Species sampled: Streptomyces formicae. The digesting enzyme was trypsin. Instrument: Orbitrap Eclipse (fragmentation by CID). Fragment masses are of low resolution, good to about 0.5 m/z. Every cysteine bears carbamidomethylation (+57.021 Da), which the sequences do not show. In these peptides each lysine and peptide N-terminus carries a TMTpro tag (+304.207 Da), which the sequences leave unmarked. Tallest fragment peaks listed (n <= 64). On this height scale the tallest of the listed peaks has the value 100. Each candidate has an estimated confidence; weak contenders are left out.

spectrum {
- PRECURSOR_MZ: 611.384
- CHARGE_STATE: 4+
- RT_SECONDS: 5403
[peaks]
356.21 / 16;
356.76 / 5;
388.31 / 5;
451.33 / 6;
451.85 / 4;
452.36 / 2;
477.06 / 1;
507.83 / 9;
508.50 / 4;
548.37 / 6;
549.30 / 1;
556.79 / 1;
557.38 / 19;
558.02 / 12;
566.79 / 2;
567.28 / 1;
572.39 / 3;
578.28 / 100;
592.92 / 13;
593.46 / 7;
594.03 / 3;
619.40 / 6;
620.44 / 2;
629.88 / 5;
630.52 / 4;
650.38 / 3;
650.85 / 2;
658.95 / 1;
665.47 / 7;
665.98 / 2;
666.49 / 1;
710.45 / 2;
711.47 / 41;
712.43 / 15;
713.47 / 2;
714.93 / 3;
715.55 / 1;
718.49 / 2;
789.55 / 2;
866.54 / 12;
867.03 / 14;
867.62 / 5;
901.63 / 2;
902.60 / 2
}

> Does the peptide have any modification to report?
Modifications to report: none.

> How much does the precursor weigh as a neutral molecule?
Multiplying (m/z − 1.00728) by 4 gives a neutral mass of 2441.507 Da.

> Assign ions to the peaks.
{"711.47": "y3", "557.38": "b8++", "356.21": "y3++", "712.43": "y3 iso1", "867.03": "b11++", "592.92": "b9++", "507.83": "b7++", "665.47": "y6++", "451.33": "y1", "548.37": "b8-H2O++", "629.88": "y5++", "650.38": "b10++", "714.93": "y7++", "572.39": "y4++"}

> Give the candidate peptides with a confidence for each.
ELIALGLVADKPYK
ID confidence: confident

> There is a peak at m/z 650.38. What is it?
Peak at m/z 650.38, assigned b10++: the first 10 residues (ELIALGLVAD), charge 2+.